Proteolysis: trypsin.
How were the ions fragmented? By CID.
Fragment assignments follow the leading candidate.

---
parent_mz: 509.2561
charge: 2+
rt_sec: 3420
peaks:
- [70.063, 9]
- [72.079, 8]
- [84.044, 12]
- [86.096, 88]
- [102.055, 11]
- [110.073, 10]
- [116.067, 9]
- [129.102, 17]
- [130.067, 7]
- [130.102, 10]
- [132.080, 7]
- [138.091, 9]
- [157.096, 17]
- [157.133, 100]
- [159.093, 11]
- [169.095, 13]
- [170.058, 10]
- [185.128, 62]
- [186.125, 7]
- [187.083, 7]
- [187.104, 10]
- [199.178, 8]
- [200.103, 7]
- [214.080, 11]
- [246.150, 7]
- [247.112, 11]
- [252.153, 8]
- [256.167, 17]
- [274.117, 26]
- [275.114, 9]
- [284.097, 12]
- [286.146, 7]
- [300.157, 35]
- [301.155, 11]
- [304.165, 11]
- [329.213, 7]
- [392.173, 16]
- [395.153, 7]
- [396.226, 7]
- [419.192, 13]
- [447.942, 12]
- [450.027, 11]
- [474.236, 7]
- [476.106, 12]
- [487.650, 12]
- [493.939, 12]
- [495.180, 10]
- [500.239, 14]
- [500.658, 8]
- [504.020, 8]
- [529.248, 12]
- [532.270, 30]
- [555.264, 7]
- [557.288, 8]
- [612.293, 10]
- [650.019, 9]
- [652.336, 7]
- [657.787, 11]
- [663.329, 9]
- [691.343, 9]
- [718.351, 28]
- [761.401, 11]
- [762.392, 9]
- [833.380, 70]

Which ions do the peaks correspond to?
y2 +ER = 304.165, y3 +D = 419.192, y4 +I = 532.270, y5 +W = 718.351, y6 +D = 833.380, b2 +AL = 185.128, b3 +D = 300.157, y2-H2O = 286.146, a2 = 157.133, precursor-H2O 2+ = 500.239, Imm-E-H2O = 84.044, Imm-L/I = 86.096, Imm-E = 102.055, Imm-W = 159.093

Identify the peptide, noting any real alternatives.
- ALDWIDER (very strong, 98%)

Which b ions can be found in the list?
b2 and b3.

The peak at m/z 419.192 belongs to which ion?
m/z 419.192 is due to y3, that is, the last 3 residues (DER), charge 1+.

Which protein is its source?
Sulfatase-like protein (aslA, I3R4Y0), residues 169 to 176.